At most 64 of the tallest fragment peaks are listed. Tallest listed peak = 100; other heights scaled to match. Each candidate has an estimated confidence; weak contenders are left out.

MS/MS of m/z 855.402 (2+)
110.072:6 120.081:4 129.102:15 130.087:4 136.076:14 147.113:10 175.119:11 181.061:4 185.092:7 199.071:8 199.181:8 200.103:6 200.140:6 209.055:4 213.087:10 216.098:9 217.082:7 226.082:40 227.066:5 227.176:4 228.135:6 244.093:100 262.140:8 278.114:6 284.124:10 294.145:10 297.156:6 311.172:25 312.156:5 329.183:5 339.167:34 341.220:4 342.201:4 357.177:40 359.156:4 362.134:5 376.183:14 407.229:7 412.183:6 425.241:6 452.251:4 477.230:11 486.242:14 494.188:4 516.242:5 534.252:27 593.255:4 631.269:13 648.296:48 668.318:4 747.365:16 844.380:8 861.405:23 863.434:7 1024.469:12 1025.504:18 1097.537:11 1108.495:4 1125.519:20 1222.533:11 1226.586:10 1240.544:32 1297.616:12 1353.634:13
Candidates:
- ENLLDTYNVNGTNDK (99%)
Matched intensity: 74%; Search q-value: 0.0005; Measured neutral mass: 1708.789 Da
Annotation:
110.072 6 unassigned
120.081 4 unassigned
129.102 15 y1-H2O
130.087 4 y1-NH3
136.076 14 immonium Y
147.113 10 y1
175.119 11 unassigned
181.061 4 unassigned
185.092 7 unassigned
199.071 8 internal DT-H2O
199.181 8 internal LL-CO
200.103 6 unassigned
200.140 6 internal NL-CO
209.055 4 unassigned
213.087 10 unassigned
216.098 9 a2
217.082 7 internal DT
226.082 40 b2-H2O
227.066 5 b2-NH3
227.176 4 internal LL
228.135 6 internal NL
244.093 100 b2
262.140 8 y2
278.114 6 internal YN
284.124 10 unassigned
294.145 10 unassigned
297.156 6 unassigned
311.172 25 unassigned
312.156 5 unassigned
329.183 5 a3
339.167 34 b3-H2O
341.220 4 internal NLL
342.201 4 internal LLD
357.177 40 b3
359.156 4 y3-NH3
362.134 5 unassigned
376.183 14 y3
407.229 7 unassigned
412.183 6 unassigned
425.241 6 unassigned
452.251 4 b4-H2O
477.230 11 y4
486.242 14 unassigned
494.188 4 internal DTYN
516.242 5 y5-H2O
534.252 27 y5
593.255 4 unassigned
631.269 13 y6-NH3
648.296 48 y6
668.318 4 unassigned
747.365 16 y7
844.380 8 y8-NH3
861.405 23 y8
863.434 7 unassigned
1024.469 12 y9
1025.504 18 unassigned
1097.537 11 unassigned
1108.495 4 y10-NH3
1125.519 20 y10
1222.533 11 y11-H2O
1226.586 10 unassigned
1240.544 32 y11
1297.616 12 unassigned
1353.634 13 y12

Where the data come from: The study covers Spodoptera frugiperda and Trichoplusia ni. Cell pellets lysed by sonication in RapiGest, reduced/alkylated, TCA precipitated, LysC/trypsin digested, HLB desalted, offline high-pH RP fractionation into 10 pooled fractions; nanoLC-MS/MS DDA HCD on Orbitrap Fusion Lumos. Conditions of this sample: strain: Sf21; material: cells; extract: tryptic peptides, high pH reversed-phase prefractionated; method: MaxQuant Andromeda peak list, HCD FTMS. Enzyme used for proteolysis: trypsin. Fragment peaks have been charge-reduced to 1+ wherever their charge could be determined.